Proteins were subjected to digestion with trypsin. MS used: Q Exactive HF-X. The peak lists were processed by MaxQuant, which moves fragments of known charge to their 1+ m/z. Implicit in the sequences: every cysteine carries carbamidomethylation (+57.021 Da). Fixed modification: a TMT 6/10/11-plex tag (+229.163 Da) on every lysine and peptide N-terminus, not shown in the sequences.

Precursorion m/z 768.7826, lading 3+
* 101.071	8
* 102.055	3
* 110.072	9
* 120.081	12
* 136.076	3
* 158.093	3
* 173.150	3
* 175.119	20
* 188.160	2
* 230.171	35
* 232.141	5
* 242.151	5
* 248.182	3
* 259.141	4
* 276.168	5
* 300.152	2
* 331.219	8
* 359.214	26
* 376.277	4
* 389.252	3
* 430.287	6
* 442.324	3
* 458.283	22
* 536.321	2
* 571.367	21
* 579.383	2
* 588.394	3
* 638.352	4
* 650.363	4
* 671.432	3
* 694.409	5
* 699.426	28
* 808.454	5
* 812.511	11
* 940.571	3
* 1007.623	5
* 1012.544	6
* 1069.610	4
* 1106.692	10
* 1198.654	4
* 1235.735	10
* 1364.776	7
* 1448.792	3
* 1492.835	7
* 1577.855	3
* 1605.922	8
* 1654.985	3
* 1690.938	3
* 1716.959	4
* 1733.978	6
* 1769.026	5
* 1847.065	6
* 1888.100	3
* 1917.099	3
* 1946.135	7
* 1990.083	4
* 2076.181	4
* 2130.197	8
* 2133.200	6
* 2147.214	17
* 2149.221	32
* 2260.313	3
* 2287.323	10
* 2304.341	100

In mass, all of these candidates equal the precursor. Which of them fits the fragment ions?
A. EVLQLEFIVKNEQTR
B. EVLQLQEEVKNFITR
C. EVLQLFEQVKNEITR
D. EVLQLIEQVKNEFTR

B, i.e. EVLQLQEEVKNFITR. Ion types: b and y; matched: 13 for A, 24 for B, 14 for C and 13 for D.

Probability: 0.99
Fragment matches: p 2304.341; intact tag 230.171; b4 699.426; b1 359.214; b2 458.283; b3 571.367; y1 175.119; F immonium 120.081; b5 812.511; y7 1106.692; y8 1235.735; a1 331.219; y11 1605.922; Q immonium 101.071; y10 1492.835; y9 1364.776; y14 1946.135; y13 1847.065; y12 1733.978; a2 430.287; y6 1007.623; b11 1769.026; int(LQ) 242.151; y2 276.168; b7 1069.610; y12-NH3 1716.959; y5 650.363; b8 1198.654; y2-NH3 259.141; b6 940.571; b10 1654.985; a4 671.432; y1-NH3 158.093; E immonium 102.055; y3 389.252; y4 536.321